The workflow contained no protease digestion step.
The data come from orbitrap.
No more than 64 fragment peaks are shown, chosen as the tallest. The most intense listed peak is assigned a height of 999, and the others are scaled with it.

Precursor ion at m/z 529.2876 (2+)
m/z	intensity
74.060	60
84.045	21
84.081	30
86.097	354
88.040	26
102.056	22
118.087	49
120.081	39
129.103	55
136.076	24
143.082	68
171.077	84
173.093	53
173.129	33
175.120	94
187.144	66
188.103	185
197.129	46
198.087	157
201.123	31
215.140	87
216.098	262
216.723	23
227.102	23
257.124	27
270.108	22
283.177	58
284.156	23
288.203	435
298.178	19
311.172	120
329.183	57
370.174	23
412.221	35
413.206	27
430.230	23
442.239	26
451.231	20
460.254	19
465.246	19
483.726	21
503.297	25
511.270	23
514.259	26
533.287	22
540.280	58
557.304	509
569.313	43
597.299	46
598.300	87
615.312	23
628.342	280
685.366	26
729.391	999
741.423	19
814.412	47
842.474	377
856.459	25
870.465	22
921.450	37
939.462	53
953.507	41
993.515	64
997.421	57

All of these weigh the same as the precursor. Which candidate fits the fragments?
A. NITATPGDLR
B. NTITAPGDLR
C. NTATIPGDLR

NTITAPGDLR, choice B.

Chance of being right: 99%
Fragment annotation:
175.120 → y(1) +R
288.203 → y(2) +L
460.254 → y(4) +GD
557.304 → y(5) +P
628.342 → y(6) +A
729.391 → y(7) +T
842.474 → y(8) +I
216.098 → b(2) +NT
329.183 → b(3) +I
430.230 → b(4) +T
442.239 → y(4)-18
540.280 → y(5)-17
198.087 → b(2)-18
311.172 → b(3)-18
412.221 → b(4)-18
413.206 → b(4)-17
188.103 → a(2)
173.093 → int TA
187.144 → int TI-28
197.129 → int TI-18
215.140 → int TI
270.108 → int PGD
74.060 → imm T
86.097 → imm L/I
88.040 → imm D